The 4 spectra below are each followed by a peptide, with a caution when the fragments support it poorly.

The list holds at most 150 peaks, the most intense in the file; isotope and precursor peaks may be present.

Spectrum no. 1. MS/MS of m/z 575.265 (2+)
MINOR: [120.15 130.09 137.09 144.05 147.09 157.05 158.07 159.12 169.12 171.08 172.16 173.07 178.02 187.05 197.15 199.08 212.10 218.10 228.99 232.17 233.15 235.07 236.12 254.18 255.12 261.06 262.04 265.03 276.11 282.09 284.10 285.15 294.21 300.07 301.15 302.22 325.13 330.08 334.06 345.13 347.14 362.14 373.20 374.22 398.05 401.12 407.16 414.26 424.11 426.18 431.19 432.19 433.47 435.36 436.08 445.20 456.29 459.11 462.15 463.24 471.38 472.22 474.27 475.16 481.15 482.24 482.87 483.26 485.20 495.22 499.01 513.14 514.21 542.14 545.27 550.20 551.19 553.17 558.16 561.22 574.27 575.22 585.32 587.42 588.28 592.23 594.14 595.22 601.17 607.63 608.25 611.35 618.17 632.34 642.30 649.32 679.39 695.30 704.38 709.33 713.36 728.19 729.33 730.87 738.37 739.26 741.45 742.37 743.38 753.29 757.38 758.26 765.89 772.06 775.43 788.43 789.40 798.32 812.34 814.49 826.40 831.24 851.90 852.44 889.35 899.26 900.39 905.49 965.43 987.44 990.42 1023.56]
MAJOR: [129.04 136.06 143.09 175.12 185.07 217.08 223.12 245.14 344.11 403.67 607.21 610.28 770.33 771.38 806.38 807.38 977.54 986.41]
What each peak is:
175.12  y1
550.20  y4
607.21  y5
770.33  y6
986.41  y8
157.05  y1-H2O
362.14  b3-H2O
223.12  a2
771.38  y6 M+1
987.44  y8 M+1
Possible sequences: {"YSEYGDIFR": 0.90}
Species: Trichodesmium erythraeum

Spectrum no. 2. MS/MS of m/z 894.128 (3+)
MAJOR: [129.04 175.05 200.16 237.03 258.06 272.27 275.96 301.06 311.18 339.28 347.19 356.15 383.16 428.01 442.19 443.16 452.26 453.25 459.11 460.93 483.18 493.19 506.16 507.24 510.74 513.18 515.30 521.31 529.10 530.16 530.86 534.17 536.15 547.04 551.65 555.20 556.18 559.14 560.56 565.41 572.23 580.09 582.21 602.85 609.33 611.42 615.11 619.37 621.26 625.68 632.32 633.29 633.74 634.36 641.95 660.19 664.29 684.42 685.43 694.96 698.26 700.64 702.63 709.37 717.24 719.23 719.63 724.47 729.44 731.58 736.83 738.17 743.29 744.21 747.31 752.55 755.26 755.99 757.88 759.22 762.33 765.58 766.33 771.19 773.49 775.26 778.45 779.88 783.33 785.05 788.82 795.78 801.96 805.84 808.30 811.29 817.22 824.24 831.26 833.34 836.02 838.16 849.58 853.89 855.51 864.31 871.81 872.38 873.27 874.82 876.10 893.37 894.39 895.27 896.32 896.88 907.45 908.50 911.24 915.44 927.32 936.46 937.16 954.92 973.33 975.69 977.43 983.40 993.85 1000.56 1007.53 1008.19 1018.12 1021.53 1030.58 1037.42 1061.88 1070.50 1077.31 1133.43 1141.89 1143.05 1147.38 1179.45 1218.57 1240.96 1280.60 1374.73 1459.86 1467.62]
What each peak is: none made
Possible sequences: no confident match

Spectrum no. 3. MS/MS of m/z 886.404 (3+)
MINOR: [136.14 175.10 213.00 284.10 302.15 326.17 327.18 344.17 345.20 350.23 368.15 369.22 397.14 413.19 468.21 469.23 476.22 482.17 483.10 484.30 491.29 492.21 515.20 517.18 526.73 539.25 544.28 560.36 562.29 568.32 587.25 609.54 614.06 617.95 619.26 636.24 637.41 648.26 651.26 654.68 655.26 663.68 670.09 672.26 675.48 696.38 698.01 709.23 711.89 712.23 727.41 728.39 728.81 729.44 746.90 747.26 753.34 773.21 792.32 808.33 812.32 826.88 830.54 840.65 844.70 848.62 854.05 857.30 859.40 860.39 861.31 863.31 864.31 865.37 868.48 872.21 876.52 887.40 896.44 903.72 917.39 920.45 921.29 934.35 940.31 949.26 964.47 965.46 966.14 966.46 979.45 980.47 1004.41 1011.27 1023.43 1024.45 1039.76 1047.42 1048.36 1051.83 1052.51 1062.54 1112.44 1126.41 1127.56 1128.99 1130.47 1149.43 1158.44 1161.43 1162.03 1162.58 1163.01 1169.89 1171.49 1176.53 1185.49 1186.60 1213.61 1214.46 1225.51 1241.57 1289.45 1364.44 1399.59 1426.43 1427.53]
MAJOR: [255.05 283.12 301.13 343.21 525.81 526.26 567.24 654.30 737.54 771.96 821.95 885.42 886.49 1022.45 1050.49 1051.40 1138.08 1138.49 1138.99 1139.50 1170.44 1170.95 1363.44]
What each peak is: none made
Possible sequences: no peptide assigned

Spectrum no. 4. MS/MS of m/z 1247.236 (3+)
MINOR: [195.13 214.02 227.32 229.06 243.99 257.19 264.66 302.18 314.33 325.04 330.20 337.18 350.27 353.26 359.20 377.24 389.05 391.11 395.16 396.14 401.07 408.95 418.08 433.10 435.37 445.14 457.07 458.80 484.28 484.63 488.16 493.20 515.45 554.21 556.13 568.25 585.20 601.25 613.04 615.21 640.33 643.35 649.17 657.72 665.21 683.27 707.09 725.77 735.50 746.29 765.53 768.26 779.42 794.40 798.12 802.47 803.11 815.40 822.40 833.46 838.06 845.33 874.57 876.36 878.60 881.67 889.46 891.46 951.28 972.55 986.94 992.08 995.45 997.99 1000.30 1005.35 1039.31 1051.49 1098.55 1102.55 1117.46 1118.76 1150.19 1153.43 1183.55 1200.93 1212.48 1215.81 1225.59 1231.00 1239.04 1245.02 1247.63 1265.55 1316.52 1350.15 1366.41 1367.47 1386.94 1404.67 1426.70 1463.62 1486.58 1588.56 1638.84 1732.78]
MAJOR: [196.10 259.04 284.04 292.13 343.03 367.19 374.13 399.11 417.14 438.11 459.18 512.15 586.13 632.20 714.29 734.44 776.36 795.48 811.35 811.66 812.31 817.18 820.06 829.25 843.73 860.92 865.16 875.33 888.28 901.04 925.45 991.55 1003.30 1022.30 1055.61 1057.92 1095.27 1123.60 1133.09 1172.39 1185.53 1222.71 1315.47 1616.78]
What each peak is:
438.11  y3
585.20  y4
714.29  y5
811.35  y6
925.45  y7
1185.53  y9
1022.30  y17^2
1055.61  b18^2
257.19  y2-H2O
259.04  b2-H2O
417.14  b4-H2O
418.08  b4-H2O M+1
Possible sequences: {"EM[Oxidation]ASILM[Oxidation]GEFQHYQIIEGDSNEFLNPEFYQK": 0.90}
Species: Trichodesmium erythraeum

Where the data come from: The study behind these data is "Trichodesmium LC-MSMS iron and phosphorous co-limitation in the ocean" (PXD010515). Sample from Trichodesmium erythraeum IMS101. Recorded for this sample: strain: IMS101. Protease for the digest: trypsin. Acquisition was done on Orbitrap Fusion. Fragment masses are of low resolution, good to about 0.5 m/z.